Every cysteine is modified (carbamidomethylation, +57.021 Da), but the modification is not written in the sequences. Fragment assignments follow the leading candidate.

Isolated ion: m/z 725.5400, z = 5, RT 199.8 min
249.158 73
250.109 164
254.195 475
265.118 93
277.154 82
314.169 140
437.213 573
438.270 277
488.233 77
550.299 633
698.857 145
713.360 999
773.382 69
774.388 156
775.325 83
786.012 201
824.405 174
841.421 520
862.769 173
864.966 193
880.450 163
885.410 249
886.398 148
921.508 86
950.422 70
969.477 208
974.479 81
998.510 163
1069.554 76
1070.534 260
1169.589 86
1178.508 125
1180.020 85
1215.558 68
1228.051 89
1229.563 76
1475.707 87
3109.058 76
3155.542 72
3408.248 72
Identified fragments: int. YL-CO (249.158) | int. YL (277.154) | y3 (437.213) | y4 (550.299) | y5 (713.360) | b6 (775.325) | b19(3+) (786.012) | y6-NH3 (824.405) | y6 (841.421) | y7 (969.477) | y8 (1070.534) | y9 (1169.589) | b19(2+) (1178.508) | b20(2+) (1228.051)
First choice: LKECEDTHLGEEVDRN(deam)WNEVVTQQYLFDR
P(correct): 50%
Alternative assignments: LKECEDTHLGEEVDRNWN(deam)EVVTQQYLFDR [40%]
Too few site-determining ions to place the modification firmly.
Organism: Homo sapiens

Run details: The sample material stems from Homo sapiens. Experimental condition: material: ectopic endometriotic stromal cells; method: SILAC spike-in standard, Q Exactive LC-MS/MS. The protease here was trypsin. Fragmentation | HCD.